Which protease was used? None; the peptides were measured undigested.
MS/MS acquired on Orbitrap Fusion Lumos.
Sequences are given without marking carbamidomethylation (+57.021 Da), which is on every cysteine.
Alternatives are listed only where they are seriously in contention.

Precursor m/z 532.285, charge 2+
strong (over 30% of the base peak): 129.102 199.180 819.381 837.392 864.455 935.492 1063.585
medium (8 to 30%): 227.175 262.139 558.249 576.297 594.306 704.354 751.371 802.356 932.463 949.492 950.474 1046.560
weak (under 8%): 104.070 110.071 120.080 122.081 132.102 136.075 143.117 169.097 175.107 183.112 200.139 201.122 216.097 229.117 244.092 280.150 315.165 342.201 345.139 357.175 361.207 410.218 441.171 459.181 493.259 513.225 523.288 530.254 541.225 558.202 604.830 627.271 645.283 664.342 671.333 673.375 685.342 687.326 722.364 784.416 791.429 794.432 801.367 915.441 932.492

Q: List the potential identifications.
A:
#1 ILDQYADIL - 99%

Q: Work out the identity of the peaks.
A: y1 132.102, imm Y 136.075, a2 199.180, LD-CO internal 201.122, DQ-CO internal 216.097, b2 227.175, LD internal 229.117, DQ internal 244.092, b3 342.201, LDQ internal 357.175, y5-H2O 576.297, y5 594.306, b6-NH3 687.326, b6 704.354, y6 722.364, b7-H2O 801.367, b7-NH3 802.356, b7 819.381, y7 837.392, b8-NH3 915.441, b8 932.463, y8 950.474